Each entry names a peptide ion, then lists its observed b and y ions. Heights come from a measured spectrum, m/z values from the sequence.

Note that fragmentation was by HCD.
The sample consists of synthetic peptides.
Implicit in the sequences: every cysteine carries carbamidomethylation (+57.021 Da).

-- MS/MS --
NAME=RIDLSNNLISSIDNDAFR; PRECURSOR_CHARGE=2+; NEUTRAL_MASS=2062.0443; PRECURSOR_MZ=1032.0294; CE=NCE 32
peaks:
175.119|33 "y1"
385.219|78 "b3"
393.224|100 "y3"
622.294|89 "y5"
1039.589|11 "b9"
1441.765|33 "b13"
1670.834|22 "b15"
1678.839|22 "y15"

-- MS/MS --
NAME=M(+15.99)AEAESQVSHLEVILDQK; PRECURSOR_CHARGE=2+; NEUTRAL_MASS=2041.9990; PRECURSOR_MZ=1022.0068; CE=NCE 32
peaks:
147.113|28 "y1"
219.080|73 "b2"
275.171|100 "y2"
348.122|76 "b3"
390.198|82 "y3"
419.159|38 "b4"
503.282|85 "y4"
548.202|33 "b5"
616.366|65 "y5"
635.234|10 "b6"
664.793|30 "b12++"
714.327|21 "b13++"
715.435|30 "y6"
748.409|25 "y13++"
763.293|11 "b7"
770.869|5 "b14++"
812.931|17 "y14++"
844.477|36 "y7"
848.449|25 "y15++"
862.361|14 "b8"
912.971|22 "y16++"
948.489|13 "y17++"
949.393|7 "b9"
957.562|31 "y8"
1086.452|13 "b10"
1094.620|38 "y9"
1181.652|97 "y10"
1199.536|17 "b11"
1280.721|46 "y11"
1328.579|29 "b12"
1408.779|15 "y12"
1427.647|34 "b13"
1495.812|54 "y13"
1540.731|27 "b14"
1624.854|20 "y14"
1653.815|10 "b15"
1695.891|16 "y15"
1768.842|22 "b16"
1824.934|5 "y16"

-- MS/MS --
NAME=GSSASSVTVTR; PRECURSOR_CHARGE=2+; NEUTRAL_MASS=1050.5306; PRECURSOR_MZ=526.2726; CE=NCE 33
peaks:
145.061|6 "b2"
175.119|10 "y1"
232.093|4 "b3"
276.167|7 "y2"
303.130|4 "b4"
375.235|7 "y3"
390.162|3 "b5"
476.283|42 "y4"
575.351|31 "y5"
662.383|57 "y6"
749.415|100 "y7"
820.452|33 "y8"
907.484|15 "y9"

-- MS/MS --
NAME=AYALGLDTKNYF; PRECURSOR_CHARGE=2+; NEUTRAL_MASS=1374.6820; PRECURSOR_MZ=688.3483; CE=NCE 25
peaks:
166.086|22 "y1"
235.108|55 "b2"
306.145|100 "b3"
329.150|12 "y2"
419.229|14 "b4"
443.193|2 "y3"
476.250|12 "b5"
524.277|6 "b10++"
535.779|6 "y9++"
571.287|14 "y4"
589.334|9 "b6"
605.809|10 "b11++"
652.830|1 "y11++"
672.335|15 "y5"
704.361|3 "b7"
787.362|32 "y6"
805.409|3 "b8"
900.446|18 "y7"
933.504|10 "b9"
957.468|86 "y8"
1047.547|36 "b10"
1070.552|34 "y9"
1141.589|28 "y10"
1210.610|16 "b11"

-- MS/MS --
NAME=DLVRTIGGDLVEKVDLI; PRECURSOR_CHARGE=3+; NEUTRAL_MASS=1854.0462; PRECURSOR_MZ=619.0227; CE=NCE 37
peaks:
132.102|27 "y1"
229.118|18 "b2"
245.186|6 "y2"
328.187|6 "b3"
459.281|1 "y4"
464.248|2 "b9++"
484.288|8 "b4"
520.790|1 "b10++"
585.336|16 "b5"
587.376|9 "y5"
698.420|12 "b6"
698.893|1 "b13++"
716.419|21 "y6"
748.428|7 "b14++"
755.441|5 "b7"
805.941|17 "b15++"
812.462|11 "b8"
813.975|1 "y15++"
815.487|10 "y7"
862.483|1 "b16++"
927.489|100 "b9"
1040.573|27 "b10"
1139.642|10 "b11"
1268.684|8 "b12"

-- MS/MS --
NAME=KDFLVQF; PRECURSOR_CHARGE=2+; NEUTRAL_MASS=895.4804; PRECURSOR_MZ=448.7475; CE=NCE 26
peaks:
166.086|78 "y1"
244.129|10 "b2"
294.145|26 "y2"
302.179|9 "b5++"
366.208|8 "b6++"
391.198|6 "b3"
393.213|5 "y3"
504.282|51 "b4"
603.350|100 "b5"
731.409|42 "b6"

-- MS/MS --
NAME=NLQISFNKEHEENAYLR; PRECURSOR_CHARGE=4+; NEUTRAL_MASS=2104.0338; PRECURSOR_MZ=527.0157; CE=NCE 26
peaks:
175.119|12 "y1"
228.134|38 "b2"
288.203|31 "y2"
356.193|12 "b3"
451.266|38 "y3"
516.249|12 "y8++"
517.251|12 "y12+++"
522.303|12 "y4"
546.262|54 "y13+++"
580.770|4 "y9++"
583.957|100 "y14+++"
626.643|100 "y15+++"
636.346|19 "y5"
644.818|12 "y10++"
664.338|54 "y16+++"
701.839|19 "y11++"
735.355|4 "b12++"
765.389|15 "y6"
775.373|19 "y12++"
818.889|92 "y13++"
875.431|27 "y14++"
894.432|12 "y7"
1031.490|4 "y8"

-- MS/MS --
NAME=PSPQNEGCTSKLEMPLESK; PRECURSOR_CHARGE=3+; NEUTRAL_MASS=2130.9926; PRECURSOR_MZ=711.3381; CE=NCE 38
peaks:
147.113|24 "y1"
185.092|39 "b2"
234.145|77 "y2"
363.187|26 "y3"
410.203|7 "b4"
476.271|8 "y4"
524.246|2 "b5"
537.797|2 "y9++"
573.324|100 "y5"
650.304|13 "b12++"
704.365|32 "y6"
711.852|2 "y12++"
740.363|9 "y13++"
804.884|5 "y14++"
833.407|21 "y7"
861.906|9 "y15++"
925.935|2 "y16++"
946.491|28 "y8"
974.461|8 "y17++"
1074.586|8 "y9"
1161.618|5 "y10"
1262.666|5 "y11"
1479.718|3 "y13"